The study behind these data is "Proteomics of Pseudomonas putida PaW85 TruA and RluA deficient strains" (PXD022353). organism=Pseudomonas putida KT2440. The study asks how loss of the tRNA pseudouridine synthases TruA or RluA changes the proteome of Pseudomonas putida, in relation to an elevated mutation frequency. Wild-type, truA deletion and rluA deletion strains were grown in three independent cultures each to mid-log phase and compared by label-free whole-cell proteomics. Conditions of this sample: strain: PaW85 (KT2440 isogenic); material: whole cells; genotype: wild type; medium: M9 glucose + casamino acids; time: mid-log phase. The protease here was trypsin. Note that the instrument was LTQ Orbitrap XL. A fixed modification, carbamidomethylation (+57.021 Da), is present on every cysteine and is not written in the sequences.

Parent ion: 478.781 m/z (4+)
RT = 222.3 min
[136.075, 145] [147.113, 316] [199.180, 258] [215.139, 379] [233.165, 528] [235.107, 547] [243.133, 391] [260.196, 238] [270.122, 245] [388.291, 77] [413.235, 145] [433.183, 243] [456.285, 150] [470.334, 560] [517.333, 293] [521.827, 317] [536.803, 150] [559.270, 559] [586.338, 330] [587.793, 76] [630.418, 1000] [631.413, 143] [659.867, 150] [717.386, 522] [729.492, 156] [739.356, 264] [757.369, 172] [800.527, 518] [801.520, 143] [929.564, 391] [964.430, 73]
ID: VKDTDPTILEAVLEKLK (99%)
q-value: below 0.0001
From protein: UDP-N-acetylglucosamine 1-carboxyvinyltransferase (murA, Q88P88)
Species: Pseudomonas putida
Observed mass: 1911.095 Da
Peak identities:
- 147.11: y1
- 260.20: y2
- 388.29: y3
- 517.33: y4
- 630.42: y5
- 729.49: y6
- 800.53: y7
- 929.56: y8
- 521.83: y9(2+)
- 559.27: b5
- 757.37: b7
- 456.29: y8-H2O(2+)
- 739.36: b7-H2O
- 215.14: TI internal
- 243.13: LE internal
- 413.24: LEAV internal